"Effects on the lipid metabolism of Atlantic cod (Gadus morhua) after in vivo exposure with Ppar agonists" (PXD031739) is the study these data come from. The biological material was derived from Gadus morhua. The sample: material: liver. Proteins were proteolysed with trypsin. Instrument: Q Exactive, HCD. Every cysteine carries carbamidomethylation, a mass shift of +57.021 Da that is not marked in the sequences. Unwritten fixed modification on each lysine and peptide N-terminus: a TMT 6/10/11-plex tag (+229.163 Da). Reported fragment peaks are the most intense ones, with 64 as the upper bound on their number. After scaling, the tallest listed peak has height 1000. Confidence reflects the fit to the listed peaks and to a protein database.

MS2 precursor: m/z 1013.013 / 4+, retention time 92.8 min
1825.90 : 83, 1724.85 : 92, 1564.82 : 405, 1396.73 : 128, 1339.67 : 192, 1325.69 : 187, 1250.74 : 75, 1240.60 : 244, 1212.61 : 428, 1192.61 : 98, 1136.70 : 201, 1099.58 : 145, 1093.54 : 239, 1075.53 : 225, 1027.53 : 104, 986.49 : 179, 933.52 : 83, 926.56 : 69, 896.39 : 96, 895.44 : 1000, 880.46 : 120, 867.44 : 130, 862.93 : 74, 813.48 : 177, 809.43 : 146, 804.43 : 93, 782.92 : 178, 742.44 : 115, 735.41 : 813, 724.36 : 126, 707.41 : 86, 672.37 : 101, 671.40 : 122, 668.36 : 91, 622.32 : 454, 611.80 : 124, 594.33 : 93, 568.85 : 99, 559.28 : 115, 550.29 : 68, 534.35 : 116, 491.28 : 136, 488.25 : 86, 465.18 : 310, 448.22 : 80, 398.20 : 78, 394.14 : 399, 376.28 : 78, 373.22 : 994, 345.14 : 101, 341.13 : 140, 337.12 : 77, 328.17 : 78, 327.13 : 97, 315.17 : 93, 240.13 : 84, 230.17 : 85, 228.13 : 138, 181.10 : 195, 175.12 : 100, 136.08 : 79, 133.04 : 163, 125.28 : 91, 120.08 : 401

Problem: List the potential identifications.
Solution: FNMICPTFVQTDIINSLTCPAALGQFAHLADPTR
Probability correct: 99%
Also possible: none close

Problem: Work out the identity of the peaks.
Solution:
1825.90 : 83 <y17>, 1724.85 : 92 <y16>, 1564.82 : 405 <y15>, 1396.73 : 128 <y13>, 1339.67 : 192 <b9>, 1325.69 : 187 <y12>, 1250.74 : 75 <n/a>, 1240.60 : 244 <b8>, 1212.61 : 428 <y11>, 1192.61 : 98 <n/a>, 1136.70 : 201 <n/a>, 1099.58 : 145 <n/a>, 1093.54 : 239 <b7>, 1075.53 : 225 <b7-H2O>, 1027.53 : 104 <y9>, 986.49 : 179 <n/a>, 933.52 : 83 <n/a>, 926.56 : 69 <n/a>, 896.39 : 96 <n/a>, 895.44 : 1000 <b5>, 880.46 : 120 <y8>, 867.44 : 130 <a5>, 862.93 : 74 <y16^2>, 813.48 : 177 <n/a>, 809.43 : 146 <y7>, 804.43 : 93 <n/a>, 782.92 : 178 <y15^2>, 742.44 : 115 <n/a>, 735.41 : 813 <b4>, 724.36 : 126 <n/a>, 707.41 : 86 <a4>, 672.37 : 101 <y6>, 671.40 : 122 <n/a>, 668.36 : 91 <n/a>, 622.32 : 454 <b3>, 611.80 : 124 <n/a>, 594.33 : 93 <a3>, 568.85 : 99 <n/a>, 559.28 : 115 <y5>, 550.29 : 68 <n/a>, 534.35 : 116 <n/a>, 491.28 : 136 <b2>, 488.25 : 86 <y4>, 465.18 : 310 <n/a>, 448.22 : 80 <n/a>, 398.20 : 78 <n/a>, 394.14 : 399 <n/a>, 376.28 : 78 <n/a>, 373.22 : 994 <y3>, 345.14 : 101 <internal QTD>, 341.13 : 140 <n/a>, 337.12 : 77 <n/a>, 328.17 : 78 <n/a>, 327.13 : 97 <internal QTD-H2O>, 315.17 : 93 <internal INS>, 240.13 : 84 <internal PAA>, 230.17 : 85 <cleaved tag>, 228.13 : 138 <internal VQ>, 181.10 : 195 <n/a>, 175.12 : 100 <y1>, 136.08 : 79 <n/a>, 133.04 : 163 <immonium C(cam)>, 125.28 : 91 <n/a>, 120.08 : 401 <immonium F>